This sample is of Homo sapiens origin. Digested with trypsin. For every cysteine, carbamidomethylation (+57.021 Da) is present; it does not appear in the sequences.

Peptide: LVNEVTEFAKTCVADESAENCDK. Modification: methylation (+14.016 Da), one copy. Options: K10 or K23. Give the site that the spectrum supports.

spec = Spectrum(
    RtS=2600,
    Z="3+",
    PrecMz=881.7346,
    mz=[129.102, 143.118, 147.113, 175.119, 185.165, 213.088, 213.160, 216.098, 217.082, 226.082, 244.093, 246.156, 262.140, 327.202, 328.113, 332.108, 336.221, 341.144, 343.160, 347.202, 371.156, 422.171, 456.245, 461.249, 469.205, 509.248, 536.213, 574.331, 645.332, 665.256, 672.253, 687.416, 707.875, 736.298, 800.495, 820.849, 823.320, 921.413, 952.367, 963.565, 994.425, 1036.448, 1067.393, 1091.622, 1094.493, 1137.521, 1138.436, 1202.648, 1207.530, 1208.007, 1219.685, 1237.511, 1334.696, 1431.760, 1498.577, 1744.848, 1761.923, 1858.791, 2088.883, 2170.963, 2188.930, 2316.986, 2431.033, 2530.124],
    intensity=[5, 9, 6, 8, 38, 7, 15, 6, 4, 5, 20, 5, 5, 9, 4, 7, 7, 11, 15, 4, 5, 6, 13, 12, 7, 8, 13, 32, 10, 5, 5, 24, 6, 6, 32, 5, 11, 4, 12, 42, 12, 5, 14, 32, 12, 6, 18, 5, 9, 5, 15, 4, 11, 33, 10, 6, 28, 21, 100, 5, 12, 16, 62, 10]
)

For y4 at 536.213, y9 at 1067.393 and y10 at 1138.436, K10 gives a match and placement on K23 gives none. The modification is on K10: LVNEVTEFAK(me)TCVADESAENCDK.

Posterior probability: 0.90
Interpreted peaks: y18 at 2088.88 | y21 at 2431.03 | a2 at 185.17 | y16 at 1858.79 | int. NE at 244.09 | y10 at 1138.44 | y20 at 2316.99 | int. VNE at 343.16 | b2 at 213.16 | y9 at 1067.39 | y4 at 536.21 | b4 at 456.25 | y8 at 952.37 | y19(2+) at 1094.49 | y17(2+) at 994.43 | y7 at 823.32 | y13 at 1498.58 | y22 at 2530.12 | b3 at 327.20 | int. DES at 332.11 | int. NE-CO at 216.10 | y3 at 422.17 | y1 at 147.11 | y6 at 736.30 | y1-H2O at 129.10 | y5 at 665.26 | int. NE-H2O at 226.08 | y14(2+) at 820.85 | y2 at 262.14 | y11 at 1237.51 | int. ES at 217.08